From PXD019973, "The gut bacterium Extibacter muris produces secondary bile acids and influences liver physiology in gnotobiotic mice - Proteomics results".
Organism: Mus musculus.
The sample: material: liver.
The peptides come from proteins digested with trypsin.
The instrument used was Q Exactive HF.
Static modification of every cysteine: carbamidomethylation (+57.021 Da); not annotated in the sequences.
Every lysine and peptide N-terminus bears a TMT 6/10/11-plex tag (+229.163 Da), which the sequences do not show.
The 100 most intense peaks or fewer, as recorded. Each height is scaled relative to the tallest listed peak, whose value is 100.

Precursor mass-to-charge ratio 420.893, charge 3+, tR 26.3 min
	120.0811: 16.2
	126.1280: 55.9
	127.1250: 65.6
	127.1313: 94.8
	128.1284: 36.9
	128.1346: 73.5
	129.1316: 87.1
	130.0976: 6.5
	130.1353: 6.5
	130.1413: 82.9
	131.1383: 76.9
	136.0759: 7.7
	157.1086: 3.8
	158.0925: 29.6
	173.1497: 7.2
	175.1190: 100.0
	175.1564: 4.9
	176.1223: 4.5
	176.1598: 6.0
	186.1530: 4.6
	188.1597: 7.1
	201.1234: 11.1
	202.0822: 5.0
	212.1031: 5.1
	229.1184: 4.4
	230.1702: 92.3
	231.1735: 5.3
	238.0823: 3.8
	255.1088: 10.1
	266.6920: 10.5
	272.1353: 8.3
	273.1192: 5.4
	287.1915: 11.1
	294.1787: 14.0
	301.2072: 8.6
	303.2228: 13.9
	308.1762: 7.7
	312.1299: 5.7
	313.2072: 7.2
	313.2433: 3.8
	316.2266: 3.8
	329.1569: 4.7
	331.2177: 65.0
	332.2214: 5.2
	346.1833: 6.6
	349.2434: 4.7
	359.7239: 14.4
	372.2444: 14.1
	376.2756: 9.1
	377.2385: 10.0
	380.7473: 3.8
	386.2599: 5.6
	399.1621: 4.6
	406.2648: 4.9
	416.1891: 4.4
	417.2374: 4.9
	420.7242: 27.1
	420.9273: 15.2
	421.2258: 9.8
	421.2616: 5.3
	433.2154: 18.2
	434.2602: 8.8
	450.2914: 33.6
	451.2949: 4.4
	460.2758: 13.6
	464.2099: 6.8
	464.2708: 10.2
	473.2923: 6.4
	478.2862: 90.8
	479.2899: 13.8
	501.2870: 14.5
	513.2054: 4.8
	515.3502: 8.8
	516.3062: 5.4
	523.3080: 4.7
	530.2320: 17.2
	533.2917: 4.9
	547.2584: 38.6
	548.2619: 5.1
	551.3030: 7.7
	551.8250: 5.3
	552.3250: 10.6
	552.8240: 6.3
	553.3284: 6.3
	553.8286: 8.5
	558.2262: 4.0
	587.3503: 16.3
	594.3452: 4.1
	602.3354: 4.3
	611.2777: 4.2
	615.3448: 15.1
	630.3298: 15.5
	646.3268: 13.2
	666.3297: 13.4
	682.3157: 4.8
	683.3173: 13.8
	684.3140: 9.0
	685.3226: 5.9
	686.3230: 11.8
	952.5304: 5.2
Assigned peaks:
175.1190: y1 +R
346.1833: y3 +GN
433.2154: y4 +S
547.2584: y5 +N
646.3268: y6 +V
331.2177: b1 +T
478.2862: b2 +F
615.3448: b3 +H
308.1762: b3++
157.1086: y1-H2O
158.0925: y1-NH3
272.1353: y2-NH3
329.1569: y3-NH3
416.1891: y4-NH3
530.2320: y5-NH3
460.2758: b2-H2O
303.2228: a1
450.2914: a2
587.3503: a3
202.0822: int NS
120.0811: imm. F
230.1702: whole tag
126.1280: reporter ion
127.1250: reporter ion
127.1313: reporter ion
128.1284: reporter ion
128.1346: reporter ion
129.1316: reporter ion
130.1353: reporter ion
130.1413: reporter ion
131.1383: reporter ion
176.1223: y1 M+1
231.1735: whole tag M+1
332.2214: b1 M+1
451.2949: a2 M+1
479.2899: b2 M+1
548.2619: y5 M+1
Top candidate: TFHVNSGNR
Confidence: almost certain
Theoretical neutral mass: 1259.6574 Da
Explained intensity: 71%
Bonds covered: 7 of 8
Species: Mus musculus
Neutral mass: 1259.657 Da